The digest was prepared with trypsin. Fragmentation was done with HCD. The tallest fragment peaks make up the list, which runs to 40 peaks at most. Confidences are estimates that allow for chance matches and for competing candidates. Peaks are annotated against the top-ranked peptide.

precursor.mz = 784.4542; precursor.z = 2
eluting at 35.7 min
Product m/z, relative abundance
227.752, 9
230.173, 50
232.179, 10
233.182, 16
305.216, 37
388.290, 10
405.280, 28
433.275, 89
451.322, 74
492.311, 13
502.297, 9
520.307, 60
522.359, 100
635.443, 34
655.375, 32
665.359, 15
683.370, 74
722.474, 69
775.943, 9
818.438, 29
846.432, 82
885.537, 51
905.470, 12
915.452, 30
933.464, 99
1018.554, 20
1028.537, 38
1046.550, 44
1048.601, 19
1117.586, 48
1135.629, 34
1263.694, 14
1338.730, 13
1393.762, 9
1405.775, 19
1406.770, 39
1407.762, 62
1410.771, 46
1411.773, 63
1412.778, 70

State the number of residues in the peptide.
Residues: 8.

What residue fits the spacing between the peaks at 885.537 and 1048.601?
gap=163.064; residue=tyrosine (Y); residue mass=163.063

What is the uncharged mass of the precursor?
1566.894 Da, where the mass equals 2 times (m/z − 1.00728).

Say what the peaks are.
451.322 y1 +K[+304.2071], 522.359 y2 +A, 635.443 y3 +I, 722.474 y4 +S, 885.537 y5 +Y, 1048.601 y6 +Y, 1135.629 y7 +S, 433.275 b1 +[+304.2071]-Q, 520.307 b2 +S, 683.370 b3 +Y, 846.432 b4 +Y, 933.464 b5 +S, 1046.550 b6 +I, 1117.586 b7 +A, 502.297 b2-H2O, 665.359 b3-H2O, 915.452 b5-H2O, 1028.537 b6-H2O, 405.280 a1, 492.311 a2, 655.375 a3, 818.438 a4, 905.470 a5, 1018.554 a6, 775.943 prec-NH3²⁺, 305.216 tag ion

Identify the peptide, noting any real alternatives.
[+304.2071]-QSYYSIAK[+304.2071] (almost certain, 99%)

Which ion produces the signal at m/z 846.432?
At m/z 846.432: b4, corresponding to the first 4 residues (QSYY), charge 1+.

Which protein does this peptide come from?
Cullin-associated NEDD8-dissociated protein 1 (CAND1, Q86VP6), residues 794 to 801.

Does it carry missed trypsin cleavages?
No site was missed.

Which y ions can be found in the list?
y1, y2, y3, y4, y5, y6 and y7.